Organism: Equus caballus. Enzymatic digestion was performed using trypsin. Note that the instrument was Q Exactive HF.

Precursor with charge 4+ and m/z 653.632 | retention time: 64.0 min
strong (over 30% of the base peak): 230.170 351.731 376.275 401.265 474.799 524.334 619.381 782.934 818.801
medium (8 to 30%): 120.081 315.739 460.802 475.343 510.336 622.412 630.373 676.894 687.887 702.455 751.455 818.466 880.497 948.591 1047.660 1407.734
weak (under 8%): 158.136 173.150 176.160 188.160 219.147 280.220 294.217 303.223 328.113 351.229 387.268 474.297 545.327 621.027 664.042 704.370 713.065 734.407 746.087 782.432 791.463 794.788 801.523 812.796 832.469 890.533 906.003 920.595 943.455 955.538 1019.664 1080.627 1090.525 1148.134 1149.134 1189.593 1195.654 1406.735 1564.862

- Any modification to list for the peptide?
  Yes, the peptide bears a TMT 6/10/11-plex tag on the N-terminus, a TMT 6/10/11-plex tag on K1, a TMT 6/10/11-plex tag on K9 and a TMT 6/10/11-plex tag on K14.

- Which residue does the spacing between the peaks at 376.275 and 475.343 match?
  gap=99.068; residue=valine (V); residue mass=99.068

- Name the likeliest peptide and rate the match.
  [TMT6plex]-K[TMT6plex]DVFVPDDK[TMT6plex]EEFVK[TMT6plex] (very strong)

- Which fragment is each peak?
  - 351.731: b2 2+
- 474.799: b4 2+
- 782.934: y9 2+
- 230.170: tag ion
- 524.334: b5 2+
- 401.265: b3 2+
- 619.381: y6 2+
- 376.275: y1
- 676.894: y7 2+
- 622.412: y3
- 948.591: b4
- 475.343: y2
- 1047.660: b5
- 751.455: y4
- 630.373: b7 2+
- 880.497: y5
- 687.887: b8 2+
- 702.455: b2
- 120.081: F immonium
- 801.523: b3
- 955.538: y12 2+
- 906.003: y11 2+
- 832.469: y10 2+
- 664.042: b11 3+
- 734.407: y8 2+
- 713.065: b12 3+
- 1019.664: a5
- 1564.862: y9
- 294.217: b1 2+
- 920.595: a4
- 328.113: internal-PDD
- 621.027: b10 3+
- 943.455: internal-PDDK[TMT6plex]EE
- 746.087: b13 3+

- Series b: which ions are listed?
  b1, b2, b3, b4, b5, b7, b8, b10, b11, b12 and b13.